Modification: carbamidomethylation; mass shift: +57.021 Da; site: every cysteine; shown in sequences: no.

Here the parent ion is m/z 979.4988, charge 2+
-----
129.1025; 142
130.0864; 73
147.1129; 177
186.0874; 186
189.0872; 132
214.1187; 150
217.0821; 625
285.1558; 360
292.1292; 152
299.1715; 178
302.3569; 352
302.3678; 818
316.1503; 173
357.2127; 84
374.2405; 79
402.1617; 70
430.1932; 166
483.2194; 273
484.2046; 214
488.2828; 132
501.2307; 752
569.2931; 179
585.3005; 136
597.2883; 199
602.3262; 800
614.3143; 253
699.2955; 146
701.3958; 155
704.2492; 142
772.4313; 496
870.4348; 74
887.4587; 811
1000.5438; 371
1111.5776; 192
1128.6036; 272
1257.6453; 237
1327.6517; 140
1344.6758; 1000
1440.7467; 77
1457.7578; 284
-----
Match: SEVNALSEQIN(+0.98)AVNNNIK
How sure: 0.99
Modifications: deamidation on N11 | Formula: C81H136N24O32 | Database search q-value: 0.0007 | Stretches of unproven order: S1-E2, N16-I17
Marked peaks:
y1-18	129.1025
y1-17	130.0864
y1	147.1129
int. NA	186.0874
a2	189.0872
int. VN	214.1187
b2	217.0821
int. VNA	285.1558
int. NAL	299.1715
b3	316.1503
y3-17	357.2127
y3	374.2405
b4	430.1932
b5-18	483.2194
b5-17	484.2046
y4	488.2828
b5	501.2307
y5-17	585.3005
b6-17	597.2883
y5	602.3262
b6	614.3143
y6	701.3958
y7	772.4313
y8-17	870.4348
y8	887.4587
y9	1000.5438
y10-17	1111.5776
y10	1128.6036
y11	1257.6453
y12-17	1327.6517
y12	1344.6758
y13-17	1440.7467
y13	1457.7578

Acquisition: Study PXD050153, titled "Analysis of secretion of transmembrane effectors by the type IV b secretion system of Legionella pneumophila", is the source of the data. The origin of the sample is Legionella pneumophila. Digestion enzyme: trypsin. Instrument = Q Exactive; fragmentation = HCD.